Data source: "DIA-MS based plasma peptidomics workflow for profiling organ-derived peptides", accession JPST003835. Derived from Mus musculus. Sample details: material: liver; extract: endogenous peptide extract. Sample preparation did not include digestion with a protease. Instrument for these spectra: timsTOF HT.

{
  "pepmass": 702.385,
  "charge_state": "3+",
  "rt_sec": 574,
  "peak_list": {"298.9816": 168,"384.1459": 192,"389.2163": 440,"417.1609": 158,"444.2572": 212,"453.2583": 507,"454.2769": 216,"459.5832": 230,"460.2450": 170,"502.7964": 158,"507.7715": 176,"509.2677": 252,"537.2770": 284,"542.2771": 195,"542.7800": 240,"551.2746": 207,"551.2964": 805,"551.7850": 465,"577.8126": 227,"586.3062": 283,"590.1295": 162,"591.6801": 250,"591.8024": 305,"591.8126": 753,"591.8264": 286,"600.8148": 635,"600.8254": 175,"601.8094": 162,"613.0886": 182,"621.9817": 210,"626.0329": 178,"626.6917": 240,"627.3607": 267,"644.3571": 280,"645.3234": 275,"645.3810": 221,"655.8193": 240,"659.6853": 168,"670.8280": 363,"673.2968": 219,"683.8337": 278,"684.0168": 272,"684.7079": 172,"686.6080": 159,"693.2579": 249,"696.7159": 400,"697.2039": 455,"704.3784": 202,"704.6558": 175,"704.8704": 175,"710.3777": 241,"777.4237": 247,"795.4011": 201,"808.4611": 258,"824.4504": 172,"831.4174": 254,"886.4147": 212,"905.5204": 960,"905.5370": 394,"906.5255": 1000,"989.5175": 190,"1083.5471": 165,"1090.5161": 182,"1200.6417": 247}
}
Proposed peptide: TEARPTTEKSVPYQRTLK (90%)
Calculated monoisotopic mass: 2104.1277 Da
Bond coverage: 6 of 17
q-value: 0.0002
Organism: Mus musculus
Precursor neutral mass: 2104.133 Da
What each peak is: 808.4611 is y6 | 905.5204 is y7 | 453.2583 is y7^2 | 502.7964 is y8^2 | 824.4504 is y14^2 | 886.4147 is b8 | 507.7715 is b9^2 | 551.2746 is b10^2 | 1200.6417 is b11 | 600.8148 is b11^2 | 444.2572 is y7-18^2 | 537.2770 is b5-18 | 1083.5471 is b10-18 | 542.2771 is b10-18^2 | 591.8126 is b11-18^2 | 696.7159 is prec-17^3 | 542.7800 is b10-18^2 13C | 906.5255 is y7 13C